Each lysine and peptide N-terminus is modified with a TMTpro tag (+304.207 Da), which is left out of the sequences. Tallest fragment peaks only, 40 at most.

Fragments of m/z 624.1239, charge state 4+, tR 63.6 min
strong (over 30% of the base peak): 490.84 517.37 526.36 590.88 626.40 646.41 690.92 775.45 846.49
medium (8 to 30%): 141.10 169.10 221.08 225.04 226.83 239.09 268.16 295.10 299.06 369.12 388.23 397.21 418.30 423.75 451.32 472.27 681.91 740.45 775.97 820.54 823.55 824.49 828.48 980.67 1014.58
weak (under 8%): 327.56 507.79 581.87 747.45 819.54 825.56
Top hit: LVEEAPAVEAEAPKK
Match probability: 99%
Modifications: only the fixed ones
Elemental formula: C94[13C]21H192N20[15N]6O33
Theoretical neutral mass: 2492.4672 Da
Precursor error: -0.3 ppm
Intensity explained: 78%
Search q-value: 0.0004
Source protein: Uncharacterized protein (Bd0952, Q6MPA7)
Protein positions: 110-124
Organism: Bdellovibrio bacteriovorus
Measured neutral mass: 2492.466 Da
Order not shown by the fragments: P13-K14
Labelled peaks: 490.84 = y3^2 | 846.49 = b5 | 775.45 = b4 | 526.36 = y4^2 | 626.40 = y6^2 | 690.92 = y7^2 | 646.41 = b3 | 590.88 = y5^2 | 517.37 = b2 | 169.10 = AP internal | 418.30 = b1 | 1014.58 = b7 | 740.45 = y8^2 | 397.21 = PAVE internal | 451.32 = y1 | 268.16 = PAV internal | 828.48 = b5-H2O | 775.97 = y9^2 | 681.91 = y7-H2O^2 | 141.10 = AP-CO internal | 980.67 = y3 | 327.56 = y3^3 | 747.45 = a4 | 581.87 = y5-H2O^2

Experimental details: The sample was sourced from Bdellovibrio bacteriovorus HD100. Experimental condition: strain: HD100 and K-12 MG1655; material: cell pellet; genotype: wild type; medium: Ca/HEPES buffer. For digestion, trypsin was used. Analysis was carried out on Orbitrap Fusion Lumos.